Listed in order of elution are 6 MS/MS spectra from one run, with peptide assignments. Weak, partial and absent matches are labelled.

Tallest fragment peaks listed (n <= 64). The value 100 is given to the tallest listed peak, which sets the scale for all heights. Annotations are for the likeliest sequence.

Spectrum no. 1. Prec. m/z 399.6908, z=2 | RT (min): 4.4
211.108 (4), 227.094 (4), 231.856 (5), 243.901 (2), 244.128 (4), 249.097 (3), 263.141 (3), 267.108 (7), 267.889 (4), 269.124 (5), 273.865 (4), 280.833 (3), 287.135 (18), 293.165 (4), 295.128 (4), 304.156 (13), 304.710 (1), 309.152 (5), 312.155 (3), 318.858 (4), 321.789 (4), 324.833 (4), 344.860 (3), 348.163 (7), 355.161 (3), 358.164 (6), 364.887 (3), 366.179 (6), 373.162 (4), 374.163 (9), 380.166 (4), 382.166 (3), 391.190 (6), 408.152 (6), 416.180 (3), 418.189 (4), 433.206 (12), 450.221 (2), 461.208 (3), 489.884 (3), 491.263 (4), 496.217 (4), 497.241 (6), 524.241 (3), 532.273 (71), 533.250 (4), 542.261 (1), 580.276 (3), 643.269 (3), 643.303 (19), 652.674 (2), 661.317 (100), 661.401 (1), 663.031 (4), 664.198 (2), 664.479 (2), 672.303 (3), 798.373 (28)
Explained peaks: nothing assigned
Peptide: not identified

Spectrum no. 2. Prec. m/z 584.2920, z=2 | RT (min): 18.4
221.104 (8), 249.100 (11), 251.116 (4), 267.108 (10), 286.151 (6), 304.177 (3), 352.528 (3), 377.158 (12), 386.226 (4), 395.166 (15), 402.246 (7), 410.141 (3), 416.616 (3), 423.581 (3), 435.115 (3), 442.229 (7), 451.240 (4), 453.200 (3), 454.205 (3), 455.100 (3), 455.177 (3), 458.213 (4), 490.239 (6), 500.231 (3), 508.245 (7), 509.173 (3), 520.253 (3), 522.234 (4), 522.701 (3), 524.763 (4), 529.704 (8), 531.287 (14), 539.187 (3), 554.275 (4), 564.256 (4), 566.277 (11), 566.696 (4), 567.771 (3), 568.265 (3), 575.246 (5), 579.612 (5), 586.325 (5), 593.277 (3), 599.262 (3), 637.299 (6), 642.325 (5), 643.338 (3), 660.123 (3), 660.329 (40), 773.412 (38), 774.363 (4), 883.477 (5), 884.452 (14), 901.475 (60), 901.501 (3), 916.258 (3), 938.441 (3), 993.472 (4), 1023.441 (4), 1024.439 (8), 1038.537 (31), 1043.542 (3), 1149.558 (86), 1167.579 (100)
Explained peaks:
b2-18 249.100
b2 267.108
y3-17 286.151
b3-18 377.158
b3 395.166
y4 402.246
y8-18^2 442.229
y8^2 451.240
b8-17^2 453.200
b4-18 490.239
internal QIEE 500.231
b4 508.245
y5 531.287
b5 637.299
y6-18 642.325
y6 660.329
y7 773.412
y8-17 884.452
y8 901.475
b9 993.472
y9 1038.537
p 1167.579
Peptide: EHQIEEVGAR (99%)
Modified residues: none
Share of listed intensity explained: 62%
Organism: Caulobacter vibrioides
Termini: one end was not made by the enzyme

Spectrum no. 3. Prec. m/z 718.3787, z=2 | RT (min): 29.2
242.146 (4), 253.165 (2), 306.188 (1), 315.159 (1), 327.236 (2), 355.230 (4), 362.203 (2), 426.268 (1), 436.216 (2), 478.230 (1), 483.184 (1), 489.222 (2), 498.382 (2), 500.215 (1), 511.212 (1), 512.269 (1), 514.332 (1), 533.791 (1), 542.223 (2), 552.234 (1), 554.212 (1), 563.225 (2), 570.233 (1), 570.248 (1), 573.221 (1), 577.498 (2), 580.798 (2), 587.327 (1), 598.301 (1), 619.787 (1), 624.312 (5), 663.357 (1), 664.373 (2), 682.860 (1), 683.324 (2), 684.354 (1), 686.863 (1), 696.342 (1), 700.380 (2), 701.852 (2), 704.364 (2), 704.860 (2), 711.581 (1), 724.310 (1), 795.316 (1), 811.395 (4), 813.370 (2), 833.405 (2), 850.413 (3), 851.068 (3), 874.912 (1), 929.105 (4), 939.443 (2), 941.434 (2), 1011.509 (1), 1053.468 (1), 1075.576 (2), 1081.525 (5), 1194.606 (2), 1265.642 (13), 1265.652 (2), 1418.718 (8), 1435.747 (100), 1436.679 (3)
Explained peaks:
b3 242.146
a4 327.236
b4 355.230
y4 362.203
b5 426.268
y6-18 552.234
y6 570.248
y13-18^2 624.312
y14^2 682.860
y7 683.324
y8 811.395
y9 939.443
y11 1081.525
y12 1194.606
y13 1265.642
p 1435.747
Peptide: AVALAAQQIADGSAK, carrying a sodium ion in place of a proton (+21.982 Da) at an undetermined site (90%)
Organism: Caulobacter vibrioides

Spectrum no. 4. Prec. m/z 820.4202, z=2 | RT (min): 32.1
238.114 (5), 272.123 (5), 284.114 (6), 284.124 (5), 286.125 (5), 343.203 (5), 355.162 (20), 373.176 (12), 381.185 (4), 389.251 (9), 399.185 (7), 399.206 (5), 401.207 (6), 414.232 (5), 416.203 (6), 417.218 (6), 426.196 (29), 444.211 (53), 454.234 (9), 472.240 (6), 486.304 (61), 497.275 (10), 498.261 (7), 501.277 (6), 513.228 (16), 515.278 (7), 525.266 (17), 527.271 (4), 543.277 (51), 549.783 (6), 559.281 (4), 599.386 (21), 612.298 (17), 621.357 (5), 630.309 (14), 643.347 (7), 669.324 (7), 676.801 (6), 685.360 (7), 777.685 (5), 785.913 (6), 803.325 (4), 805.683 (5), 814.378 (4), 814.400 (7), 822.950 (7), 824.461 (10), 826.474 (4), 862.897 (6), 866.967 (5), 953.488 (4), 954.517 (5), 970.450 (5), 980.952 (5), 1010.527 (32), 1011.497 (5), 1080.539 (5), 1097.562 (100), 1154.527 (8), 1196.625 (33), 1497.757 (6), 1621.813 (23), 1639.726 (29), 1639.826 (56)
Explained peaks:
b3 272.123
b4-18 355.162
b4 373.176
y3 389.251
b5-18 426.196
b5 444.211
y4 486.304
a6 515.278
b6-18 525.266
b6 543.277
y5 599.386
b7-18 612.298
b7 630.309
b8-18 669.324
y8 824.461
y10 1010.527
y11-17 1080.539
y11 1097.562
b13 1154.527
y12 1196.625
y15 1497.757
p 1639.826
Peptide: AAETAVSGED[Dehydrated]GALPLTR (75%); or AAETAVSGE[Dehydrated]DGALPLTR (10%)
Organism: Caulobacter vibrioides

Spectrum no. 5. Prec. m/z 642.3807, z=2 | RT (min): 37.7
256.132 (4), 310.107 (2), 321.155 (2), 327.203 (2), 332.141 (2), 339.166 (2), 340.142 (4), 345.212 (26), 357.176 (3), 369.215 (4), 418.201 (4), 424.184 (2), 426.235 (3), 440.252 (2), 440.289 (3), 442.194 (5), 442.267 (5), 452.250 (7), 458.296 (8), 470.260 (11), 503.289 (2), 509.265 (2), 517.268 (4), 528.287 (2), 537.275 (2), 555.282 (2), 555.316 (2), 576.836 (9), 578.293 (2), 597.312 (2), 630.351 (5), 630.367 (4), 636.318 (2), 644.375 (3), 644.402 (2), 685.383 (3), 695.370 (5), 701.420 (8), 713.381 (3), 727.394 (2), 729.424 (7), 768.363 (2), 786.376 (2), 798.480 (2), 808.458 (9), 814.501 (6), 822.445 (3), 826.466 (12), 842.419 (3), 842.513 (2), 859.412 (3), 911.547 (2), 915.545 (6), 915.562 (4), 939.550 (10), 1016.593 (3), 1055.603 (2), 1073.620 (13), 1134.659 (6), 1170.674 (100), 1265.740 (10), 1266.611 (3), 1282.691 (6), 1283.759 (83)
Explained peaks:
y3-18 327.203
y3 345.212
internal PGTT 357.176
b4 369.215
y4-18 440.289
a5 442.267
b5-18 452.250
y4 458.296
b5 470.260
y12-18^2 576.836
y6 644.402
y7 701.420
b8 727.394
b9-18 808.458
y8 814.501
b9 826.466
y9 915.545
b10 939.550
y10 1016.593
y11-18 1055.603
y11 1073.620
y12 1170.674
p 1283.759
Peptide: IPGTTLGSVLPTK (99%)
Modified residues: none
Share of listed intensity explained: 72%
Organism: Caulobacter vibrioides
Termini: one end was not made by the enzyme

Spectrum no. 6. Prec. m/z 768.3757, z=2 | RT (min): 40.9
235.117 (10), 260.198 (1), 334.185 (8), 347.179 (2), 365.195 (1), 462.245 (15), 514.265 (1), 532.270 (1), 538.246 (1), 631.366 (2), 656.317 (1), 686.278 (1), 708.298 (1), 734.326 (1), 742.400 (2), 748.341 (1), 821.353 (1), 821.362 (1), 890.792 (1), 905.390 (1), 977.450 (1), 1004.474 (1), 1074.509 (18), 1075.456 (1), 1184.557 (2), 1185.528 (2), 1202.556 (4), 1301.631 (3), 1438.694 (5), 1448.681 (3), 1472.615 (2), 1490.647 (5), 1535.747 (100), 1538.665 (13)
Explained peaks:
b2 235.117
b3 334.185
internal HVQ 365.195
b4 462.245
y4-18 514.265
y4 532.270
y6 734.326
y7 821.362
y9 977.450
b10 1004.474
y10 1074.509
y11-18 1184.557
y11-17 1185.528
y11 1202.556
y12 1301.631
y13 1438.694
p 1535.747
Peptide: PHVQPGVSSDELDR (99%)
Modified residues: none
Share of listed intensity explained: 81%
Organism: Caulobacter vibrioides
Termini: one end was not made by the enzyme

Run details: The origin of the sample is Caulobacter vibrioides NA1000. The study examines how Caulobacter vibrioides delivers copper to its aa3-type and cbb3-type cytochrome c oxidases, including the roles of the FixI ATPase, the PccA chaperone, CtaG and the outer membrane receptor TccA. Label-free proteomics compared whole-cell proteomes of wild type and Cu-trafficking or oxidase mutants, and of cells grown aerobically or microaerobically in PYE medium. Recorded for this sample: strain: NA1000; material: whole cells. The peptides come from proteins digested with trypsin. The mass spectrometer was timsTOF Pro.